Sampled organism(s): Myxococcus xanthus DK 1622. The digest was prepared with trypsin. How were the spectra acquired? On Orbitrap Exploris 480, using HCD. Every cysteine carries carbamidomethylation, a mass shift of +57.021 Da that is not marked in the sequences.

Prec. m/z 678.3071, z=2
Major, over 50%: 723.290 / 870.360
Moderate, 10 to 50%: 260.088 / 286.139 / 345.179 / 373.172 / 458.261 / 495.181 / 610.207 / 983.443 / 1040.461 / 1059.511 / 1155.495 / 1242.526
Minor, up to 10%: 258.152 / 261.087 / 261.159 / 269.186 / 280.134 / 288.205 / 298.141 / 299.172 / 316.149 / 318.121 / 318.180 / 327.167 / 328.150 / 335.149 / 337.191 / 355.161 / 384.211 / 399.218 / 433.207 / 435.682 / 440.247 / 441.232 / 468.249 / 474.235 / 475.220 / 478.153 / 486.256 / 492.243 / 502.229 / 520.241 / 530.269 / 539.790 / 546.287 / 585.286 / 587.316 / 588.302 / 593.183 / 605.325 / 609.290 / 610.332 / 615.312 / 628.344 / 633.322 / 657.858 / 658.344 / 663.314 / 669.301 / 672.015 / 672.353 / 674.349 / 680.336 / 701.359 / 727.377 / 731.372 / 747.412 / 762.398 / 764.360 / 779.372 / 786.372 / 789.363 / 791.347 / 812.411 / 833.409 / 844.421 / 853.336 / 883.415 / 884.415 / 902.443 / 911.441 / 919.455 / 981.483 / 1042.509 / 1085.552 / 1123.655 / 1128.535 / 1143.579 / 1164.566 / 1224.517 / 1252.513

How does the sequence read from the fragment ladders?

Charge 2+ and m/z 678.3071 put the neutral mass of the precursor at 1354.600 Da.

y ions: C-terminus first, starting mass water plus a proton (19.018):
y2 335.149: +316.131 = possibly C(+57.02) + R
y3 495.181: +160.032 = C(+57.02)
y4 610.207: +115.026 = D
y5 723.290: +113.083 = L/I
y6 870.360: +147.070 = F
y7 983.443: +113.083 = L/I
y8 1040.461: +57.018 = G
y9 1155.495: +115.034 = D
y10 1242.526: +87.031 = S
Going from the last y ion to the whole peptide (MH+): 113.08 = L/I

The b-ion series, read from the N-terminus, with a start of 1.007 (one proton):
b ion 316.149: +315.142 = possibly E + W
b ion 373.172: +57.023 = G
b ion 486.256: +113.084 = L/I
b ion 633.322: +147.066 = F

Partial sequence: LSDGLFLDC{316.131}. L = Leu or Ile.

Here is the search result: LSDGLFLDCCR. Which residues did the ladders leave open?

Gap 316.131 -> C(cam)R (316.132)
The whole peptide comes to 1354.601 Da, against 1354.600 measured.

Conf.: very high
Peaks accounted for:
* 260.088 = internal SDG
* 261.159 = internal LF
* 286.139 = internal DGL
* 298.141 = b3-H2O
* 316.149 = b3
* 318.121 = y2-NH3
* 318.180 = internal GLF
* 335.149 = y2
* 345.179 = a4
* 355.161 = b4-H2O
* 373.172 = b4
* 433.207 = internal DGLF
* 435.682 = y6++
* 458.261 = a5
* 468.249 = b5-H2O
* 478.153 = y3-NH3
* 486.256 = b5
* 495.181 = y3
* 593.183 = y4-NH3
* 605.325 = a6
* 610.207 = y4
* 615.312 = b6-H2O
* 633.322 = b6
* 669.301 = prec-H2O++
* 723.290 = y5
* 853.336 = y6-NH3
* 870.360 = y6
* 983.443 = y7
* 1040.461 = y8
* 1155.495 = y9
* 1224.517 = y10-H2O
* 1242.526 = y10